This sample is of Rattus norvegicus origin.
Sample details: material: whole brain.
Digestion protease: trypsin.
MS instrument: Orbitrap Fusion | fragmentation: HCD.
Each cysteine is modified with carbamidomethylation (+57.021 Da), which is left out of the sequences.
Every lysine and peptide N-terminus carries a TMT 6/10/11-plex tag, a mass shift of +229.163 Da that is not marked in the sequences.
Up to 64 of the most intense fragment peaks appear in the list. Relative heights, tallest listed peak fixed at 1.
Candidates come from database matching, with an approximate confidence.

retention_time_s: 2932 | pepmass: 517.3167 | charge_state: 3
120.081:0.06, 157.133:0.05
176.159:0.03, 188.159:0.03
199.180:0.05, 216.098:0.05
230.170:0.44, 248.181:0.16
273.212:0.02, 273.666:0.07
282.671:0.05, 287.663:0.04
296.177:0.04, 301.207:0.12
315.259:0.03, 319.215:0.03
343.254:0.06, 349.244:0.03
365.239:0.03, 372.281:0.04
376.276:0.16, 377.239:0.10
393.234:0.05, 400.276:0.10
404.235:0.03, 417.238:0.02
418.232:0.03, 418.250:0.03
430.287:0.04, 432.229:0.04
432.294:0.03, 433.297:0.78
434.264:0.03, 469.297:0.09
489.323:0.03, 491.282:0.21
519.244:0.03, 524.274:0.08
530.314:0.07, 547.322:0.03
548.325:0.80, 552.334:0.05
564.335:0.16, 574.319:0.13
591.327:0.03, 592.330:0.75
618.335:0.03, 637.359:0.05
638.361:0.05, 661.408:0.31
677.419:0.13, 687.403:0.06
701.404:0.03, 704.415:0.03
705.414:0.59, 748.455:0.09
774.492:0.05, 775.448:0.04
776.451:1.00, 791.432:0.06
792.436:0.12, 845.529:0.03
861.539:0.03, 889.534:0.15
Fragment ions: y1 376.276, y2 433.297, y3 548.325, y4 661.408, y5 774.492, y6 845.529, b1 377.239, b2 491.282, b3 592.330, b4 705.414, b5 776.451, b6 889.534, y3-H2O 530.314, b3-H2O 574.319, b4-H2O 687.403, a1 349.244, a3 564.335, a4 677.419, a5 748.455, a6 861.539, int(NT) 216.098, imm(F) 120.081, tag ion 230.170
What it could be:
  FNTLAIIDGK	0.99
Mods: only the fixed ones; Precursor mass error: +0.1 ppm; Share of listed intensity explained: 76%; Bonds covered: 9 of 9; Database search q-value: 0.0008; Observed mass: 1548.928 Da; Residues the ladder does not order: none